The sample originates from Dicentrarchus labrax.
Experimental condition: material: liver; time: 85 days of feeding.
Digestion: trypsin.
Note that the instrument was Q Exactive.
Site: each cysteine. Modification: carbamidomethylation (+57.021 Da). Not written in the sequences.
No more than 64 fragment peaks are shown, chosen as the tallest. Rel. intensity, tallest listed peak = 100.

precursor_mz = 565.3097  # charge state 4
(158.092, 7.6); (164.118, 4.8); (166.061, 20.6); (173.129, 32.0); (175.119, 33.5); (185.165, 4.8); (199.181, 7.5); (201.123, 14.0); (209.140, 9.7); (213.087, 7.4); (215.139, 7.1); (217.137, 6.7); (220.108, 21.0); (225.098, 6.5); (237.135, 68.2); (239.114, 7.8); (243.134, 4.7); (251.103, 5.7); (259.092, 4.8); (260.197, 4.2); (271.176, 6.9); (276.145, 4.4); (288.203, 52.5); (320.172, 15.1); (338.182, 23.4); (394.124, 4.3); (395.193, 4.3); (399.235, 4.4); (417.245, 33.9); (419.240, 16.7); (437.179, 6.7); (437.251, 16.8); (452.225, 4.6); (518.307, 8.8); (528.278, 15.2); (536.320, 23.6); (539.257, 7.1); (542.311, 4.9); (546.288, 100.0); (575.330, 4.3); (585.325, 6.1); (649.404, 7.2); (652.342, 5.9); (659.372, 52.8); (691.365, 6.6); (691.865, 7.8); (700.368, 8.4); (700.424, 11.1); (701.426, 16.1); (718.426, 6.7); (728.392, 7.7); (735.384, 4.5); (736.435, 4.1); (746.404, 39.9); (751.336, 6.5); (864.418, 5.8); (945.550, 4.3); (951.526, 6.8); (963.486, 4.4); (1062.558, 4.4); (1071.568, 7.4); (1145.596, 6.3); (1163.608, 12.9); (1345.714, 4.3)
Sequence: VHTVVISVQHSPDISLEEIR
Confidence: almost certain, 99%
Chemical formula: C99H164N28O32 | Monoisotopic mass: 2257.2066 Da
Assigned peaks:
(158.092, 7.6) "y1-NH3"; (164.118, 4.8) "none"; (166.061, 20.6) "none"; (173.129, 32.0) "internal-TV-CO"; (175.119, 33.5) "y1"; (185.165, 4.8) "none"; (199.181, 7.5) "none"; (201.123, 14.0) "internal-TV"; (209.140, 9.7) "a2"; (213.087, 7.4) "internal-PD"; (215.139, 7.1) "internal-LE-CO"; (217.137, 6.7) "none"; (220.108, 21.0) "none"; (225.098, 6.5) "internal-HS"; (237.135, 68.2) "b2"; (239.114, 7.8) "internal-HT"; (243.134, 4.7) "internal-LE"; (251.103, 5.7) "none"; (259.092, 4.8) "internal-EE"; (260.197, 4.2) "none"; (271.176, 6.9) "y2-NH3"; (276.145, 4.4) "none"; (288.203, 52.5) "y2"; (320.172, 15.1) "b3-H2O"; (338.182, 23.4) "b3"; (394.124, 4.3) "none"; (395.193, 4.3) "none"; (399.235, 4.4) "y3-H2O"; (417.245, 33.9) "y3"; (419.240, 16.7) "b4-H2O"; (437.179, 6.7) "internal-HSPD"; (437.251, 16.8) "b4"; (452.225, 4.6) "internal-SVQH"; (518.307, 8.8) "b5-H2O"; (528.278, 15.2) "y4-H2O"; (536.320, 23.6) "b5"; (539.257, 7.1) "none"; (542.311, 4.9) "none"; (546.288, 100.0) "y4"; (575.330, 4.3) "none"; (585.325, 6.1) "b11-H2O++"; (649.404, 7.2) "b6"; (652.342, 5.9) "none"; (659.372, 52.8) "y5"; (691.365, 6.6) "b13-H2O++"; (691.865, 7.8) "b13-H2O++ M+1"; (700.368, 8.4) "b13++"; (700.424, 11.1) "none"; (701.426, 16.1) "none"; (718.426, 6.7) "b7-H2O"; (728.392, 7.7) "y6-H2O"; (735.384, 4.5) "none"; (736.435, 4.1) "b7"; (746.404, 39.9) "y6"; (751.336, 6.5) "none"; (864.418, 5.8) "none"; (945.550, 4.3) "b9-H2O"; (951.526, 6.8) "none"; (963.486, 4.4) "none"; (1062.558, 4.4) "none"; (1071.568, 7.4) "y9"; (1145.596, 6.3) "none"; (1163.608, 12.9) "none"; (1345.714, 4.3) "none"